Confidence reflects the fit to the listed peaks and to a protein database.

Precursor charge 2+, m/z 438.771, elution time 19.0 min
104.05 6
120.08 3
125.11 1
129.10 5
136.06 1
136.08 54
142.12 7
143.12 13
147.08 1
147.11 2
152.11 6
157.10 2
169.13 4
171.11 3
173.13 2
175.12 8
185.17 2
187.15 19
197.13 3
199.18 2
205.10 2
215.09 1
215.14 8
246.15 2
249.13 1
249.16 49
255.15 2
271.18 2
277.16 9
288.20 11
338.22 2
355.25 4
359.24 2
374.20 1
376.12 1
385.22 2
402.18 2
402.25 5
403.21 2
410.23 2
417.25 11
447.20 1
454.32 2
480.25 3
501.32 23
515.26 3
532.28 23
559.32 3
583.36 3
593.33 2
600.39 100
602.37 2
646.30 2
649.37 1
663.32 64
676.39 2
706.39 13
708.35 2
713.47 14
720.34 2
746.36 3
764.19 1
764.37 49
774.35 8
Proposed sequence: YIVVRVQ - secure
Calculated monoisotopic mass: 875.5229 Da
Intensity explained: 45%
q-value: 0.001
Observed mass: 875.527 Da
Residues the ladder does not order: none
Fragment assignments:
  147.08 y1
  246.15 y2
  402.25 y3
  501.32 y4
  600.39 y5
  713.47 y6
  277.16 b2
  385.22 y3-17
  583.36 y5-17
  249.16 a2
  355.25 internal VVR
  454.32 internal VVRV
  136.08 imm Y
Looks chimeric with: LTMDEIR [z=2] - y1 175.12, b2 215.14, y2 288.20, y3 417.25, y4 532.28, y5 663.32, y6 764.37

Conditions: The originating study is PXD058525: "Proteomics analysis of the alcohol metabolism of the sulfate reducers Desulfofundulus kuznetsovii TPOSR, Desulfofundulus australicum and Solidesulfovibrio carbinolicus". Conditions of this sample: material: cells; genotype: wild type; treatment: electron donor: ethanol; dose: 20 mM; medium: sulfate basal medium with cobalt and vitamin B12; time: mid-exponential phase. The peptides come from proteins digested with trypsin. Fragmentation: HCD; instrument: Orbitrap Exploris 480.